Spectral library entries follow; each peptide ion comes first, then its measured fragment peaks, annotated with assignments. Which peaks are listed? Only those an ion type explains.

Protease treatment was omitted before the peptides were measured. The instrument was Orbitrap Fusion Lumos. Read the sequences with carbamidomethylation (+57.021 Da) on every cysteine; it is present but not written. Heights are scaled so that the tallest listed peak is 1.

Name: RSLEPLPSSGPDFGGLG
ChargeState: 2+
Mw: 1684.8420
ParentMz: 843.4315
mz: [120.0801,189.1225,228.1334,298.1744,486.2651,541.2227,644.3027,662.3119,668.4065,696.4010,719.3330,793.4518,805.9076,880.4850,939.5197,967.5155,990.4479,996.5458,1024.5392,1200.5912,1236.6154,1383.6826,1440.6942,1497.7350]
i: [0.040,0.046,0.047,0.034,0.357,0.079,0.044,0.042,0.171,1.000,0.055,0.038,0.036,0.125,0.049,0.173,0.466,0.047,0.258,0.099,0.459,0.205,0.044,0.464]
ann: ["imm F","y2","y3-18","internal LPS","b4","internal PSSGPD","y7-18","y7","a6","b6","y8","b7","b16(2+)","b8","a9","b9","y11","a10","b10","y13","b12","b13","b14","b15"]
Est. probability: 99%

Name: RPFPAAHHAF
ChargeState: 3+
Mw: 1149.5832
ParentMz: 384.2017
mz: [110.0711,120.0806,166.0861,181.1079,209.1028,237.1339,254.1603,275.1239,280.1393,342.1804,346.1607,373.2331,374.1810,401.2280,417.1969,511.2393,514.2511,541.3234,569.3192,582.2778,612.3585,640.3562,653.3131,749.4198,750.3657,777.4128]
i: [0.405,0.497,0.144,0.051,0.170,0.028,0.296,0.122,0.065,0.028,0.122,0.165,0.202,1.000,0.100,0.051,0.027,0.086,0.095,0.079,0.035,0.099,0.053,0.140,0.042,0.309]
ann: ["imm H","imm F","y1","internal AH-28","internal AH","b2-17","b2","internal HH","internal AAH","internal PFP","internal AHH","a3","y3","b3","internal AAHH","y4","internal PAAHH","a5","b5","y5","a6","b6","y6","a7","y7","b7"]
Est. probability: 99%

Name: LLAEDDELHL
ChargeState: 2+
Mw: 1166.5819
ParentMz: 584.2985
mz: [110.0710,157.1330,185.1277,199.1798,227.1747,269.1596,382.2420,626.3113,741.3389,870.3801,923.4077,941.4173,1054.4980]
i: [0.070,0.041,0.047,0.498,0.199,0.223,0.031,0.051,0.130,0.211,0.053,1.000,0.142]
ann: ["imm H","internal LA-28","internal LA","a2","b2","y2","y3","y5","y6","y7","y8-18","y8","y9"]
Est. probability: 99%